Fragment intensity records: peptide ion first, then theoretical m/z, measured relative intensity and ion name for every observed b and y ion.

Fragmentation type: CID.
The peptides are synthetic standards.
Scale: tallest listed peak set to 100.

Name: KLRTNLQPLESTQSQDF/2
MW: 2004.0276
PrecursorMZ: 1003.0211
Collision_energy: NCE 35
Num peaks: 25
398.287 3 b3
496.204 2 y4
613.378 5 b5
624.262 2 y5
691.394 1 b12++
725.310 4 y6
726.462 18 b6
755.423 6 b13++
798.939 4 b14++
812.342 6 y7
854.521 100 b7
862.968 13 b15++
920.482 75 b16++
938.974 4 y16++
941.385 4 y8
951.573 2 b8
1064.657 15 b9
1151.521 57 y10
1193.700 37 b10
1279.580 3 y11
1280.732 5 b11
1381.780 4 b12
1509.838 8 b13
1596.870 2 b14
1763.856 2 y15

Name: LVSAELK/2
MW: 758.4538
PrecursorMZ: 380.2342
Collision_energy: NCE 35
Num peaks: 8
213.160 35 b2
260.197 5 y2
300.192 1 b3
371.229 35 b4
460.277 2 y4
500.271 2 b5
547.309 100 y5
646.377 4 y6

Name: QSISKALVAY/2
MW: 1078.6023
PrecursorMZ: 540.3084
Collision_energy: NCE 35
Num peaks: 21
182.081 65 y1
216.098 12 b2
253.118 90 y2
329.182 12 b3
352.187 23 y3
364.719 3 b7++
376.221 1 y7++
414.253 10 b8++
416.214 5 b4
432.763 10 y8++
449.771 100 b9++
465.271 6 y4
476.279 5 y9++
615.346 24 b6
664.403 17 y6
728.430 24 b7
751.435 45 y7
827.499 62 b8
864.519 29 y8
898.536 42 b9
951.551 3 y9

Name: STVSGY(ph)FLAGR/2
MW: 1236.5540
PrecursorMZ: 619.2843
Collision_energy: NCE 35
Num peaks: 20
189.087 2 b2
232.140 28 y2
288.155 4 b3
303.178 23 y3
375.187 9 b4
416.262 7 y4
432.209 3 b5
475.710 9 y8++
525.244 81 y9++
563.330 14 y5
575.768 3 y10++
675.239 5 b6
806.360 15 y6
822.307 3 b7
863.381 48 y7
935.391 15 b8
950.413 100 y8
1006.428 28 b9
1049.482 10 y9
1063.450 3 b10

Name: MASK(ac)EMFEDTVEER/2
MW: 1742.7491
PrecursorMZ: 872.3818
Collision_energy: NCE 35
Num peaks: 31
290.117 1 b3
304.162 17 y2
433.204 45 y3
434.191 4 b7++
439.199 3 y7++
460.222 7 b4
532.273 20 y4
556.225 3 b9++
578.253 2 y9++
589.265 24 b5
633.320 44 y5
642.774 5 y10++
656.283 3 b11++
720.305 19 b6
727.827 24 y11++
748.347 62 y6
771.343 52 y12++
785.326 4 b13++
806.862 9 y13++
877.390 17 y7
996.417 18 b8
1024.458 99 y8
1111.443 17 b9
1155.499 100 y9
1212.491 8 b10
1284.541 60 y10
1311.560 18 b11
1440.602 10 b12
1454.647 3 y11
1541.679 4 y12
1569.645 9 b13